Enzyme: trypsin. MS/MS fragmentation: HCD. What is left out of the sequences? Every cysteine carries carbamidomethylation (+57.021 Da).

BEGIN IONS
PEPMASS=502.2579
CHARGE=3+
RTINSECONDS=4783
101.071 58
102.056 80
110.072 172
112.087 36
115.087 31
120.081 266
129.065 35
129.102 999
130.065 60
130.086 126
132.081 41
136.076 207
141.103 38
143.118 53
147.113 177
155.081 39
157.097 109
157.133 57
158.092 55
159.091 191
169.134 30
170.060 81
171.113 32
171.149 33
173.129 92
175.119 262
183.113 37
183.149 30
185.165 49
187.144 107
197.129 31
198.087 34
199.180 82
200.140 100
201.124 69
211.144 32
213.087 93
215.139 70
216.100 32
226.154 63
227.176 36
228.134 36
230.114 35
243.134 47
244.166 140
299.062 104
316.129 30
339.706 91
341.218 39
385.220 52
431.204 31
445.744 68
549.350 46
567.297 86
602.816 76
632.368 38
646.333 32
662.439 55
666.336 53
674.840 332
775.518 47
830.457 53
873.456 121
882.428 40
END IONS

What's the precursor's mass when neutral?
The m/z less the proton mass (1.00728), all multiplied by 3, is 1503.752 Da.

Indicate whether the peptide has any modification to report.
Negative.

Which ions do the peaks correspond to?
y1+ 175.119, y5++ 339.706, y7++ 445.744, y9++ 567.297, y10++ 602.816, y11++ 646.333, y12++ 674.840, b2+ 157.097, y1-NH3+ 158.092, y7-NH3+ 873.456, a2+ 129.102, internal AG-CO 101.071, internal AG 129.065, internal VT-CO 173.129, internal VT-H2O 183.113, internal GSA-H2O 198.087, internal VT 201.124, internal PD 213.087, internal GSA 216.100, R-NH3 immonium 112.087, F immonium 120.081, W immonium 159.091

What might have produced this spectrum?
GVGSAGWPDRVTFR [99%]